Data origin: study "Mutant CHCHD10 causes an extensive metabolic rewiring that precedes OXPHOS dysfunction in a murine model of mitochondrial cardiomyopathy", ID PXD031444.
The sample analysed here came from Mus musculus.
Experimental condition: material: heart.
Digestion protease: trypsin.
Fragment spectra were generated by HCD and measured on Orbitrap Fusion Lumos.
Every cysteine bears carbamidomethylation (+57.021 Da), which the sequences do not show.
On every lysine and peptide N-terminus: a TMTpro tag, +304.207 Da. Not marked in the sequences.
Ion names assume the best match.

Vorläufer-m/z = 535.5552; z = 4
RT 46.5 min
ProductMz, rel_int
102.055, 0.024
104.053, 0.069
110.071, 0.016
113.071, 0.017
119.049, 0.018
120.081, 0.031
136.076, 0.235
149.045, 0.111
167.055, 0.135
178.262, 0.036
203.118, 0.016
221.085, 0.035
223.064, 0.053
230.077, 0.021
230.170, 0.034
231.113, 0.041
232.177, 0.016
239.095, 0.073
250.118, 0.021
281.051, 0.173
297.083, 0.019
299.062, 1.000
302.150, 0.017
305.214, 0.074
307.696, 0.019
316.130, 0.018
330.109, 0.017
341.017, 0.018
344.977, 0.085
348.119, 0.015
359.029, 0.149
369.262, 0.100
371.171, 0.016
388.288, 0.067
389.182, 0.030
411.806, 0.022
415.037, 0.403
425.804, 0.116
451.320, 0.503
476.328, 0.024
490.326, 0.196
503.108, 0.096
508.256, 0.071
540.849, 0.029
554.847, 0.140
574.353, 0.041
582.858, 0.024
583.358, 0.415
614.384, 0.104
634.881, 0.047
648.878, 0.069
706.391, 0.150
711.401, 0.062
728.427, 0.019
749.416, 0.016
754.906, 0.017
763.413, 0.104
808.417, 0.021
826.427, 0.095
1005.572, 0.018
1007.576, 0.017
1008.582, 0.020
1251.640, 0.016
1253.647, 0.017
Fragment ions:
451.320 → y1
614.384 → y2
307.696 → y2^2
728.427 → y3
369.262 → b1^2
425.804 → b2^2
490.326 → b3^2
554.847 → b4^2
583.358 → b5^2
648.878 → b6^2
706.391 → b7^2
763.413 → b8^2
711.401 → y3-17
826.427 → y4-17
574.353 → b5-18^2
754.906 → b8-17^2
230.077 → internal DN
102.055 → immonium E
104.053 → immonium M
136.076 → immonium Y
305.214 → intact tag
Ranking:
1) KLEEGMDNYK: 0.99
Mods: only the fixed ones
Chemical formula: C76[13C]21H158N16[15N]6O28S
Monoisotopic mass: 2138.1863 Da
Precursor mass error: +2.5 ppm
Explained intensity: 45%
Cleavages seen: 9 of 9
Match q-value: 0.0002
Taxon: Mus musculus
Observed mass: 2138.192 Da
Stretches of unproven order: none